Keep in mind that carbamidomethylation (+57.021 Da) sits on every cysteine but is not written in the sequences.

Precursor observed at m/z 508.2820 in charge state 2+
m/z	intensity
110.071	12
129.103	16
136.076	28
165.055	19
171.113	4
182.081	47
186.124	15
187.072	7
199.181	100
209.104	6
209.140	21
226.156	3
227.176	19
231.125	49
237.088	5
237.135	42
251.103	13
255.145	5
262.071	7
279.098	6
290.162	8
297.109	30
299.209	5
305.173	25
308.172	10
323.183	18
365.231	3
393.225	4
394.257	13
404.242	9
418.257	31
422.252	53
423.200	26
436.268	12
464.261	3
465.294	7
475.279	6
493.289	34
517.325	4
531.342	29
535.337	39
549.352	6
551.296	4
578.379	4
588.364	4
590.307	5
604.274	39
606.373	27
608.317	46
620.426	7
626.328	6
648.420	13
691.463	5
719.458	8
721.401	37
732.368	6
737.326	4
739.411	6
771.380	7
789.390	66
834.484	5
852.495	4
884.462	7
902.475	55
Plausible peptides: {"ILGKHVADY": "99%"}
Elemental formula: C47H74N12O13 | Theoretical neutral mass: 1014.5498 Da | Precursor mass error: -0.4 ppm | Intensity explained: 61% | Protein: Large ribosomal subunit protein uL18 (rpl-5, P49405) | Protein's organism: Caenorhabditis elegans | Order taken from the database: none
Ion assignments: 182.08 is y1; 297.11 is y2; 604.27 is y5; 732.37 is y6; 789.39 is y7; 902.48 is y8; 227.18 is b2; 549.35 is b5; 648.42 is b6; 719.46 is b7; 834.48 is b8; 279.10 is y2-H2O; 771.38 is y7-H2O; 884.46 is y8-H2O; 531.34 is b5-H2O; 199.18 is a2; 620.43 is a6; 691.46 is a7; 171.11 is int LG; 186.12 is int GK; 187.07 is int AD; 209.14 is int HV-CO; 237.14 is int HV; 299.21 is int LGK; 308.17 is int HVA; 323.18 is int GKH; 365.23 is int KHV; 422.25 is int GKHV; 423.20 is int HVAD; 436.27 is int LGKH; 110.07 is imm(H); 136.08 is imm(Y)

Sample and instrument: Sample from Caenorhabditis elegans. The protease used was chymotrypsin.